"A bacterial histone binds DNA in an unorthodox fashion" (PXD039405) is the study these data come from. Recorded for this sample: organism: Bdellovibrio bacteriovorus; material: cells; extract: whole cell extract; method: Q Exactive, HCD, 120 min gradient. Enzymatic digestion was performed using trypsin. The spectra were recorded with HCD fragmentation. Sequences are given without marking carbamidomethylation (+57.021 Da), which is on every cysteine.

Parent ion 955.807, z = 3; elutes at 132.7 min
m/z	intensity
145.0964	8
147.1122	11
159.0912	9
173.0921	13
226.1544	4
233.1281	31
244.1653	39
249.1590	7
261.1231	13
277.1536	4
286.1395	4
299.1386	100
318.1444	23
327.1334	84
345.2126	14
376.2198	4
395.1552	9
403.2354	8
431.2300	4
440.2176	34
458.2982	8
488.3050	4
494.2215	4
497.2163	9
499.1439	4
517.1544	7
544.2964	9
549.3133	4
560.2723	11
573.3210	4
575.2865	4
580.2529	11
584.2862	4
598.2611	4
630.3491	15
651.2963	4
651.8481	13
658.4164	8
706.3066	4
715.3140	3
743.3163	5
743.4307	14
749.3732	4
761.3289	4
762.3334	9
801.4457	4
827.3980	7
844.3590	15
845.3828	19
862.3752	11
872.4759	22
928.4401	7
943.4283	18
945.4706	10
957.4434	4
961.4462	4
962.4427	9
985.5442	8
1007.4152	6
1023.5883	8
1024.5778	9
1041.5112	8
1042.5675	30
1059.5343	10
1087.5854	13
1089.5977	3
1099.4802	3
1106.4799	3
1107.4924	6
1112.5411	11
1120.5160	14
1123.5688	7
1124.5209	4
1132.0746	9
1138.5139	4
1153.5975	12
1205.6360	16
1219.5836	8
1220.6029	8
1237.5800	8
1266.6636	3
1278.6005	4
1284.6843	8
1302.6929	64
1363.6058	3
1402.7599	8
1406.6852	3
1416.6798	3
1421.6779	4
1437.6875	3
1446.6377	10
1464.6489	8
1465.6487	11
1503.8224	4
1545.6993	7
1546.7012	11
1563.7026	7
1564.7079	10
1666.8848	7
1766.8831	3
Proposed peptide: YYLYPDFHTYTVPYGIELGDLTPK, 99%
Modifications: none
Formula: C139H193N27O39
Intensity explained: 63%
Backbone bonds with an ion: 19 of 23
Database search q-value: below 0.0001
Observed mass: 2864.399 Da
Explained peaks:
147.1122 y1
226.1544 y2-H2O
233.1281 internal-YP-CO
244.1653 y2
249.1590 internal-YL-CO
261.1231 internal-YP
277.1536 internal-YL
286.1395 internal-LGD
299.1386 a2
318.1444 internal-PYG
327.1334 b2
345.2126 y3
431.2300 internal-PYGI
440.2176 b3
458.2982 y4
497.2163 internal-PDFH
560.2723 internal-PYGIE
573.3210 y5
598.2611 internal-PDFHT
630.3491 y6
651.8481 y12(2+)
743.4307 y7
761.3289 internal-PDFHTY
872.4759 y8
962.4427 b7
985.5442 y9
1024.5778 y10-H2O
1042.5675 y10
1099.4802 b8
1123.5688 y20-NH3(2+)
1132.0746 y20(2+)
1205.6360 y11
1284.6843 y12-H2O
1302.6929 y12
1363.6058 b10
1446.6377 b11-H2O
1464.6489 b11
1465.6487 b11 iso1
1545.6993 b12-H2O
1546.7012 b12-H2O iso1
1563.7026 b12
1564.7079 b12 iso1